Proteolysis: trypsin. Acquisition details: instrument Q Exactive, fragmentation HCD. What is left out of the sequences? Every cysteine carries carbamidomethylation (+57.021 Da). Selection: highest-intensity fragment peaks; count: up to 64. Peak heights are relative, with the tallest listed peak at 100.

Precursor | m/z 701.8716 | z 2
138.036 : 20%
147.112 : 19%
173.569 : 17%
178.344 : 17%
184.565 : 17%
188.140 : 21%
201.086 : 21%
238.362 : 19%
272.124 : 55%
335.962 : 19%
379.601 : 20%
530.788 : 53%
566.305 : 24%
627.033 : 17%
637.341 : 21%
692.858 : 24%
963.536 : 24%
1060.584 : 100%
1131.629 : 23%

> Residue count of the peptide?
13 residues in total.

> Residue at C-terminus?
It is lysine (K).

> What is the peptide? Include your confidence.
EAAAPYERPALSK (confident, 99%)

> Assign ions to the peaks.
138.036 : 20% unknown
147.112 : 19% y1
173.569 : 17% unknown
178.344 : 17% unknown
184.565 : 17% unknown
188.140 : 21% unknown
201.086 : 21% b2
238.362 : 19% unknown
272.124 : 55% b3
335.962 : 19% unknown
379.601 : 20% unknown
530.788 : 53% y9(2+)
566.305 : 24% y10(2+)
627.033 : 17% unknown
637.341 : 21% y12(2+)
692.858 : 24% prec-H2O(2+)
963.536 : 24% y8
1060.584 : 100% y9
1131.629 : 23% y10